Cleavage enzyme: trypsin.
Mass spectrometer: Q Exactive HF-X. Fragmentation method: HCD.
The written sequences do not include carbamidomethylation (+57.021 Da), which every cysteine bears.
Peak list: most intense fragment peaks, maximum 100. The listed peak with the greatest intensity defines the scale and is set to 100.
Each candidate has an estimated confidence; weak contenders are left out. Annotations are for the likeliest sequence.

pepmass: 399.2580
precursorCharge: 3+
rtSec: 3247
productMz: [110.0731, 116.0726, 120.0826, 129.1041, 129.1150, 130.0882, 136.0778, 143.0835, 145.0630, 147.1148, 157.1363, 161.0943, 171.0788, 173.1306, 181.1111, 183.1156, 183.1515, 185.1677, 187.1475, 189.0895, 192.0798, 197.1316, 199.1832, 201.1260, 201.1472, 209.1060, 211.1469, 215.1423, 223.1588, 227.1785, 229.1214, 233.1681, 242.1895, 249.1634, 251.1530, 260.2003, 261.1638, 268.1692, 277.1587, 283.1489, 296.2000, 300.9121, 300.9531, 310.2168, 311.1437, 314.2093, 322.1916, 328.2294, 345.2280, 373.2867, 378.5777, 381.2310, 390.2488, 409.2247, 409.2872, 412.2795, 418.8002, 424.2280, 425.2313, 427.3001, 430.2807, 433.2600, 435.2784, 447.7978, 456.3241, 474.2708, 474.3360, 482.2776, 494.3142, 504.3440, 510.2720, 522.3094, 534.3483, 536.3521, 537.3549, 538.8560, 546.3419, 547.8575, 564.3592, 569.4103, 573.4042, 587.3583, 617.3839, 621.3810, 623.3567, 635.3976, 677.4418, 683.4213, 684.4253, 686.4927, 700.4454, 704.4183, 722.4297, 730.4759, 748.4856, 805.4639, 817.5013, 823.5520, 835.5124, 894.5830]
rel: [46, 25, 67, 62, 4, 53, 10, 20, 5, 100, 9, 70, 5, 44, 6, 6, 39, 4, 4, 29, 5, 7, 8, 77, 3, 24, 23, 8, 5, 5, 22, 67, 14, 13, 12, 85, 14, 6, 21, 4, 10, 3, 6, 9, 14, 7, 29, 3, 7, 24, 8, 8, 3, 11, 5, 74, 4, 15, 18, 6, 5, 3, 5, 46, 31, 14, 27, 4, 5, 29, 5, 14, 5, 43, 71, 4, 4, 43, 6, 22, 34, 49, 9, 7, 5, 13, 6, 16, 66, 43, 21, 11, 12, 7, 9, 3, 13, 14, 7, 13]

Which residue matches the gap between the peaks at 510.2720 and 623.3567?
For a gap of 113.0847, the match is leucine or isoleucine (L/I), with residue mass 113.0841.

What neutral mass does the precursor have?
1194.752 Da, i.e. (m/z − 1.00728) × 3.

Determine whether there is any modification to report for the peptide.
None.

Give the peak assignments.
147.11 = y1 | 260.20 = y2 | 412.28 = y7(2+) | 161.09 = a2 | 129.10 = y1-H2O | 130.09 = y1-NH3 | 447.80 = y8(2+) | 110.07 = imm. H | 686.49 = y6 | 547.86 = y10(2+) | 573.40 = y5 | 456.32 = y4-H2O | 504.34 = y9(2+) | 189.09 = b2 | 322.19 = internal LAH | 474.34 = y4 | 373.29 = y3 | 823.55 = y7 | 242.19 = y2-H2O | 894.58 = y8 | 722.43 = b7 | 409.22 = internal SLAH | 704.42 = b7-H2O | 296.20 = internal LVT-H2O | 310.22 = internal TLL-H2O | 314.21 = internal LVT | 427.30 = internal LVTL | 171.08 = b2-H2O | 435.28 = internal LAHL | 623.36 = b6 | 510.27 = b5 | 538.86 = y10-H2O(2+) | 187.15 = y3(2+) | 482.28 = a5 | 328.23 = internal TLL | 805.46 = b8-H2O

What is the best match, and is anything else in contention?
- TSLAHLVTLLK (prob. 0.99)

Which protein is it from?
NAD(P)-dependent oxidoreductase (MX635_01610, A0AAW8R6Z9, Carnobacterium divergens), residues 79 to 89 (shared; other genes: 1).

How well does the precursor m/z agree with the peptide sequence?
Calculation gives m/z 399.2518, hence an error of +15.5 ppm.